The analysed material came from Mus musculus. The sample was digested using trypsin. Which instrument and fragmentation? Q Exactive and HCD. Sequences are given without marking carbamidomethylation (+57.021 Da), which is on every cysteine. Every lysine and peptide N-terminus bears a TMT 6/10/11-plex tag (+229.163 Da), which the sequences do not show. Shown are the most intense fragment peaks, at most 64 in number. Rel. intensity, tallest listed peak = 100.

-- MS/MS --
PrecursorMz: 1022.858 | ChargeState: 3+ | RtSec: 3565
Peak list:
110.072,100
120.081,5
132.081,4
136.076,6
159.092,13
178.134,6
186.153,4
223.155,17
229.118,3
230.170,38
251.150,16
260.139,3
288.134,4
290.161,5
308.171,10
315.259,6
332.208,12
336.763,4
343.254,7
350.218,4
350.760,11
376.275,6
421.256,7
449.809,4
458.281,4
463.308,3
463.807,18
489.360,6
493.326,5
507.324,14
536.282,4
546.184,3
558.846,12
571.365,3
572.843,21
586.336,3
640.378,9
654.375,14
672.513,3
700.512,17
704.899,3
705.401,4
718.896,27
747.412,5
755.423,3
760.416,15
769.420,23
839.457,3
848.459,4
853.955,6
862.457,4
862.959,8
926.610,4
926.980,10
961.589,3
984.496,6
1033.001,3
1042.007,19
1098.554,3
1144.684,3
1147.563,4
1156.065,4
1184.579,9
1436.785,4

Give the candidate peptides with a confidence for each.
LKPESMYETWEDDLDGIHIVAF (0.99)

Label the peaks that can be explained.
110.072 H immonium, 120.081 F immonium, 136.076 Y immonium, 159.092 W immonium, 223.155 int IH-CO, 229.118 int DL, 230.170 intact tag, 251.150 int IH, 260.139 int TW-CO, 288.134 int TW, 308.171 int GIH, 315.259 a1, 343.254 b1, 350.218 int HIV, 350.760 b2++, 421.256 int GIHI, 463.807 b4++, 507.324 b5++, 546.184 int WEDD, 572.843 b6++, 586.336 y5, 654.375 b7++, 672.513 a2, 700.512 b2, 718.896 b8++, 760.416 b9-H2O++, 769.420 b9++, 862.457 b10++, 862.959 b10++ 13C, 926.610 b4, 926.980 b11++, 984.496 b12++, 1033.001 b13-H2O++, 1042.007 b13++, 1098.554 b14++, 1144.684 b6, 1156.065 b15++, 1184.579 b16++, 1436.785 b8